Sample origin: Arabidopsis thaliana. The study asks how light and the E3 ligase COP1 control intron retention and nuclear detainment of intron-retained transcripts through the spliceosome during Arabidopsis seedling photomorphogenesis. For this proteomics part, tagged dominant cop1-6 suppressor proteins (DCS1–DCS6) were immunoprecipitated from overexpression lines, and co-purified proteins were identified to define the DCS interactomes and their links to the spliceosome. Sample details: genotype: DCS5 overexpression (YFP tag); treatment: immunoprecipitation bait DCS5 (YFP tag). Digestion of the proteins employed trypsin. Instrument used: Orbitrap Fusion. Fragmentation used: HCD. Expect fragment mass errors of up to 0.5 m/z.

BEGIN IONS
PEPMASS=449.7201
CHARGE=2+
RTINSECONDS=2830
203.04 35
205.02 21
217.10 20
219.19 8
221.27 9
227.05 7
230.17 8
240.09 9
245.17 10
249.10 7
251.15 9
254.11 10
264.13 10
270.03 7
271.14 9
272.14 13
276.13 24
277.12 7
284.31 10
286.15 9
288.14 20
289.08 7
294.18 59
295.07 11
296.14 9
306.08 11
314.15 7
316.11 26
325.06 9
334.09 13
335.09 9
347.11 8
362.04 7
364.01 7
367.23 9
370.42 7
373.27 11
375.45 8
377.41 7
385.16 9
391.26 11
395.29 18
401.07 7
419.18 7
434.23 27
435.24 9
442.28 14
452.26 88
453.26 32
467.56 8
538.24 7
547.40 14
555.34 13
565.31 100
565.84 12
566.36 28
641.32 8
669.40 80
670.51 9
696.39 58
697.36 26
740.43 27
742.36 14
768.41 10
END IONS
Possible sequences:
- DSMLGTFK: 0.99
Modified residues: none
Molecular formula: C39H63N9O13S
Matched intensity: 47%
Bond coverage: 5 of 7
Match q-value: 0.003
Fragment annotation:
y2 294.18
y3 395.29
y4 452.26
y5 565.31
y6 696.39
b2 203.04
b3 334.09
y2-H2O 276.13
y4-H2O 434.23
b3-H2O 316.11
a3 306.08
a4 419.18
y4 iso1 453.26
y6 iso1 697.36